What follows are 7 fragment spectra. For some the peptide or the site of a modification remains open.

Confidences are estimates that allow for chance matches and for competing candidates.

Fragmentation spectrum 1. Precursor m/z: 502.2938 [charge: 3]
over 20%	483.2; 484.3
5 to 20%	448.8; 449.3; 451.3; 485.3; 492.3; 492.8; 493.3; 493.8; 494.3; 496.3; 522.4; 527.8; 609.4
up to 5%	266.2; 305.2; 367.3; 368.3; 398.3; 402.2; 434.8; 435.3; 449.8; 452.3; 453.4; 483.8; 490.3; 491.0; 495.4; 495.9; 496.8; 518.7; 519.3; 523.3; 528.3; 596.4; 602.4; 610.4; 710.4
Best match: K(itraq8)YNWSAK(itraq8) (favoured, 65%); else (itraq8)-KYNWSAK(itraq8) (outside chance, 15%)
Identified fragments under the best match:
398.3	y4++
448.8	b4++
451.3	y1+
452.3	y1+ isotope
483.2	b5-H2O++
492.3	b5++
496.3	precursor-H2O+++
522.4	y2+
523.3	y2+ isotope
596.4	b2+
609.4	y3+
610.4	y3+ isotope
710.4	b3+

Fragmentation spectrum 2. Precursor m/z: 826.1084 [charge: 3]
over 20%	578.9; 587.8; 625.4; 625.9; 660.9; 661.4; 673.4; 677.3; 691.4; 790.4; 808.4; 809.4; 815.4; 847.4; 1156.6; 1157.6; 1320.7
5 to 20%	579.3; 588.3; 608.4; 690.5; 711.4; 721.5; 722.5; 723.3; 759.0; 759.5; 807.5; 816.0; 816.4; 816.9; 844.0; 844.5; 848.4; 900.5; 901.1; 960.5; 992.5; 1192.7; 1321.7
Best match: (itraq8)-IM(ox)DQAITVGAPVIGLN(deam)DSGGAR (favoured, 75%)
Identified fragments:
578.9	y12++
625.4	b9++
677.3	y7+
759.0	b12++
790.4	y8+
808.4	b4+
809.4	b4+ isotope
815.4	b13++
844.0	b14++
847.4	y9+
848.4	y9+ isotope
900.5	b15++
960.5	y10+
992.5	b6+
1156.6	y12+
1157.6	y12+ isotope
1192.7	b8+
1320.7	b10+
1321.7	b10+ isotope

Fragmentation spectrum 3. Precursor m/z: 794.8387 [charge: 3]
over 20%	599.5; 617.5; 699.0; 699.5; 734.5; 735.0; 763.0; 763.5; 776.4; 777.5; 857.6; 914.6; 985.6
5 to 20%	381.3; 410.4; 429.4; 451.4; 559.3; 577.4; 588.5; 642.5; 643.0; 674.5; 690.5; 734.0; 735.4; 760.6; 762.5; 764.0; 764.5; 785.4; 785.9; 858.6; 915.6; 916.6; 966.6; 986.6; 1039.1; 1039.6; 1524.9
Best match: (itraq8)-K(itraq8)QGTIFLAGPPLVK(itraq8) selected as M+1 (secure, 99%)
Molecular formula: C91[13C]21H189N26[15N]3O26
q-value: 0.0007
Identified fragments:
429.4	y5++
451.4	y1+
642.5	b6++
699.0	b7++
734.5	b8++
760.6	y4+
763.0	b9++
857.6	y5+
858.6	y5+ isotope
914.6	y6+
915.6	y6+ isotope
966.6	b13++
985.6	y7+
986.6	y7+ isotope
1524.9	b9+

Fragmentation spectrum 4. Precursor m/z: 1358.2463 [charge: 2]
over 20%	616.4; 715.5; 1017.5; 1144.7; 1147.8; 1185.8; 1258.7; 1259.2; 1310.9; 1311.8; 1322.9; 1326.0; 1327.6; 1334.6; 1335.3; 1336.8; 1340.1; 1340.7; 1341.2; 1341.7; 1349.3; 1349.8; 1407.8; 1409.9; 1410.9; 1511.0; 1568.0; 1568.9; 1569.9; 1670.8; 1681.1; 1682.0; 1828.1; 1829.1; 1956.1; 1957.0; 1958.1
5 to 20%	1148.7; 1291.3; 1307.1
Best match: EAGGNMSIQFLGTVYK(itraq8)VNILTR (probable, 90%)
Molecular formula: C114[13C]7H199N32[15N]O35S
Precursor error: +1.8 ppm
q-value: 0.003
Identified fragments:
616.4	y5+
715.5	y6+
1017.5	b10-H2O+
1147.8	y7+
1148.7	y7+ isotope
1310.9	y8+
1311.8	y8+ isotope
1349.3	precursor-H2O++
1409.9	y9+
1511.0	y10+
1568.0	y11+
1568.9	y11+ isotope
1681.1	y12+
1682.0	y12+ isotope
1828.1	y13+
1829.1	y13+ isotope
1956.1	y14+
1957.0	y14+ isotope

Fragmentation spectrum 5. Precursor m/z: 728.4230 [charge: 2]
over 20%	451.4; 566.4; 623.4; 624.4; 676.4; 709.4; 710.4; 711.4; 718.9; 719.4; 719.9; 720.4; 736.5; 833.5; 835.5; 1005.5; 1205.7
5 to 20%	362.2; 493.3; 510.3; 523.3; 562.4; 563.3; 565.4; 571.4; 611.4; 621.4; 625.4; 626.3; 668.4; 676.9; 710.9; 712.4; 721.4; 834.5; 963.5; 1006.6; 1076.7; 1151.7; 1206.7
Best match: HIEIQVLGDK(itraq8) (secure, 99%)
Molecular formula: C58[13C]7H110N17[15N]O19
Precursor error: -5.9 ppm
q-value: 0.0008
Identified fragments:
362.2	b3-H2O+
451.4	y1+
493.3	b4+
566.4	y2+
621.4	b5+
623.4	y3+
719.4	precursor-H2O++
736.5	y4+
833.5	b7+
834.5	b7+ isotope
835.5	y5+
963.5	y6+
1005.5	b9+
1006.6	b9+ isotope
1076.7	y7+
1205.7	y8+
1206.7	y8+ isotope

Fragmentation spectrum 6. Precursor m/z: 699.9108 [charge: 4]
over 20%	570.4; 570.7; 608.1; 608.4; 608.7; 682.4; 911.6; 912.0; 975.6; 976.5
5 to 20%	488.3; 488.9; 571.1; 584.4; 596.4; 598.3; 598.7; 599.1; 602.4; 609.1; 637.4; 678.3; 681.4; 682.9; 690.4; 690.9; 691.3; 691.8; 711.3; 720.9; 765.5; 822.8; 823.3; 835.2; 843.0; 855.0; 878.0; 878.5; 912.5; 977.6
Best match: FFSDK(itraq8)IAK(itraq8)YIPIQYVLSR (probable, 90%)
Molecular formula: C120[13C]14H210N30[15N]2O32
Precursor error: -2.1 ppm
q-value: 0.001
Identified fragments:
570.7	b9+++
608.1	b10+++
637.4	y5+
765.5	y6+
843.0	y11++
855.0	b9++
878.0	y12++
878.5	y7+
911.6	b10++ or b5-H2O+
975.6	y8+
976.5	y8+ isotope

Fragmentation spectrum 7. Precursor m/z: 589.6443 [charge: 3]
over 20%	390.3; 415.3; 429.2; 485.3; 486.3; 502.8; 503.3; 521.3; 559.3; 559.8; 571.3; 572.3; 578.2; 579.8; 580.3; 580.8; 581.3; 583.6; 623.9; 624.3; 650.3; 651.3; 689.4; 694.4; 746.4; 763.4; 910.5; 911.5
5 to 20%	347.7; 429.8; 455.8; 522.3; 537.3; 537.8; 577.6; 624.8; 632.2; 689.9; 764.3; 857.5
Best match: K(itraq8)NFYFLEMNTR (probable, 85%); else (itraq8)-KNFYFLEMNTR (outside chance, 10%)
Molecular formula: C74[13C]7H123N20[15N]O21S
Precursor error: -1.0 ppm
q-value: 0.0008
Identified fragments under the best match:
347.7	b3++
390.3	y3+
429.2	b4++
455.8	y7++
502.8	b5++
521.3	y4+
522.3	y4+ isotope
537.3	y8++
559.3	b6++
623.9	b7++
650.3	y5+
651.3	y5+ isotope
689.4	b8++
694.4	b3+
746.4	b9++
763.4	y6+
764.3	y6+ isotope
857.5	b4+
910.5	y7+
911.5	y7+ isotope

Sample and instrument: Organism: Homo sapiens. Conditions of this sample: material: brain frontal lobe extract; clinical group: non-dementia postmortem; extract: streptavidin affinity capture eluate with biotinylated somatostatin peptide baits; mixed baits: SST28, SST14, SST14Δ7–10 control. The protein sample was treated with trypsin for digestion. The peptide ions were fragmented by CID; the mass spectrometer was Orbitrap Fusion ETD. MS2 resolution: low (0.5 m/z tolerance).